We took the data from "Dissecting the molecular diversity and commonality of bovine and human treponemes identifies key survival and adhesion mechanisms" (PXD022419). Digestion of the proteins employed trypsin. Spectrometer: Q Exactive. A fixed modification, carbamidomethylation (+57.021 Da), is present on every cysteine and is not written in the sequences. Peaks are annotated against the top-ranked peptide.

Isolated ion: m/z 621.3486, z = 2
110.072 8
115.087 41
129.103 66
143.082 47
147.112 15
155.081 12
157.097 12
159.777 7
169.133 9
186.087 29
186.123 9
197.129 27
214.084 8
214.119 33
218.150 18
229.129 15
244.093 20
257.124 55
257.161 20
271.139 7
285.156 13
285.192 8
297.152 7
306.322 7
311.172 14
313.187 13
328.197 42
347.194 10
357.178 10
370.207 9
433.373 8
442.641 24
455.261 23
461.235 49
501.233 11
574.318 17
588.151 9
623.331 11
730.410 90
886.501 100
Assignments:
115.087 → a2
129.103 → y1-18
143.082 → b2
147.112 → y1
157.097 → internal GV
186.087 → internal AGG
214.119 → internal GGV
218.150 → y2
229.129 → a4
244.093 → internal NE
257.124 → b4
271.139 → internal GGVG
285.156 → internal AGGV
313.187 → internal GVGV
347.194 → y3
357.178 → internal INE
461.235 → y4
574.318 → y5
730.410 → y7
886.501 → y9
Best hit: AAGGVGVGVINEAK, probability 99%
Observed mass: 1240.683 Da; Termini: one end was not made by the enzyme